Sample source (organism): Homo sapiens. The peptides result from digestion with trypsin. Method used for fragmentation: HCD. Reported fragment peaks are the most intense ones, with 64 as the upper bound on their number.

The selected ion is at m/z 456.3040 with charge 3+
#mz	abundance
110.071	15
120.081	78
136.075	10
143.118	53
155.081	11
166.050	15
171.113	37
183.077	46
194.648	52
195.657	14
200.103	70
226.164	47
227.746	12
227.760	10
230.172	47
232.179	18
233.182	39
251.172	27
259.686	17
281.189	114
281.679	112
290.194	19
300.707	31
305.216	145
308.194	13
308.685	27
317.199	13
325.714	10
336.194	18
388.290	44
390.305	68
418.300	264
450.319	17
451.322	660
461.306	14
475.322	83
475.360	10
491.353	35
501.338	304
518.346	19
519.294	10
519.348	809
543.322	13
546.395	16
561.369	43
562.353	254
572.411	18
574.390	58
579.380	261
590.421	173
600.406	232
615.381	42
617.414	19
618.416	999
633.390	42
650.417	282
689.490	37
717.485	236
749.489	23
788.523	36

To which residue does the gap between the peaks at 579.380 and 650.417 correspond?
The spacing of 71.037 matches alanine (A), whose residue mass is 71.037.

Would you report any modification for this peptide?
Yes, it has a TMTpro tag on the N-terminus and a TMTpro tag on K7.

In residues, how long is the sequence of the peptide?
7 residues in total.

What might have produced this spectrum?
#1 (tmtpro)-LTVVAQK(tmtpro), probability 0.99

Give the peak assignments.
* 143.118 = int VA-CO
* 171.113 = int VA
* 200.103 = int AQ
* 226.164 = y1++
* 281.679 = y2-NH3++
* 290.194 = y2++
* 305.216 = tag ion
* 317.199 = y3-NH3++
* 325.714 = y3++
* 390.305 = a1
* 418.300 = b1
* 451.322 = y1
* 491.353 = a2
* 501.338 = b2-H2O
* 519.348 = b2
* 561.369 = y2-H2O
* 562.353 = y2-NH3
* 579.380 = y2
* 590.421 = a3
* 600.406 = b3-H2O
* 618.416 = b3
* 633.390 = y3-NH3
* 650.417 = y3
* 689.490 = a4
* 717.485 = b4
* 749.489 = y4
* 788.523 = b5

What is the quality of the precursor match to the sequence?
Expected m/z 456.3020; deviation +4.4 ppm.